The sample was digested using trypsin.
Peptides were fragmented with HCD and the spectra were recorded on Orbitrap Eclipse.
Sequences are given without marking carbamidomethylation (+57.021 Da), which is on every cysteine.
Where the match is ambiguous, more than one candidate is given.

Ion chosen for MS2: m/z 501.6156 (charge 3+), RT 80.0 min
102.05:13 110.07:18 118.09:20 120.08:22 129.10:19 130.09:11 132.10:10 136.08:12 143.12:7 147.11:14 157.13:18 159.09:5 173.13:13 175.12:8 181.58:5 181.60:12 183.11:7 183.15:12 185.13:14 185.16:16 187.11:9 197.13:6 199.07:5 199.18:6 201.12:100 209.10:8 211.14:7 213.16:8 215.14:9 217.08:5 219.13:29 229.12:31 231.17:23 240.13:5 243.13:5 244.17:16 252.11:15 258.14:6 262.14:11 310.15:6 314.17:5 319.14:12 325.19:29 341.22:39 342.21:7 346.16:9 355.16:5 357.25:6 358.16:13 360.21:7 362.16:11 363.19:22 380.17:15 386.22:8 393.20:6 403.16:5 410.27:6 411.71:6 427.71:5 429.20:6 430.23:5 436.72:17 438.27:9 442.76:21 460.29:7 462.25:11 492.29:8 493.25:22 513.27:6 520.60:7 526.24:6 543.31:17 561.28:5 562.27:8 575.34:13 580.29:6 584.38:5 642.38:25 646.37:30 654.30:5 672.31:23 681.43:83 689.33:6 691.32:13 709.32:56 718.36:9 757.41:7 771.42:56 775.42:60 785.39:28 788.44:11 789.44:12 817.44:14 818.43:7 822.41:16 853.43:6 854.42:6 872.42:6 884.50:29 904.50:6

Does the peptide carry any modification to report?
None.

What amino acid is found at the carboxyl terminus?
Lysine (K).

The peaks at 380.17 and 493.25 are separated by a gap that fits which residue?
The peaks are 113.08 apart, matching leucine or isoleucine (L/I) with residue mass 113.08.

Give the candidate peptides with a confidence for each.
- HNQLSEIPLNLPK (99%)

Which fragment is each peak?
ion	m/z
imm(E)	102.05
imm(H)	110.07
y_1-H2O	129.10
y_1-NH3	130.09
y_1	147.11
y_2	244.17
b_2	252.11
PLN internal	325.19
y_6++	341.22
b_6-H2O++	346.16
b_6++	355.16
y_3	357.25
b_3-H2O	362.16
b_3	380.17
b_7++	411.71
IPLN internal	438.27
b_4	493.25
b_5-H2O	562.27
b_5	580.29
y_5	584.38
y_6	681.43
b_6-H2O	691.32
b_6	709.32
b_7	822.41

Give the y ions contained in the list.
y1, y2, y3, y5 and y6.

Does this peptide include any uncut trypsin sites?
None present.

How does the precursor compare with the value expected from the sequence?
Error in ppm: -0.2 (calculated m/z 501.6157).

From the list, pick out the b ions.
b2, b3, b4, b5, b6 and b7.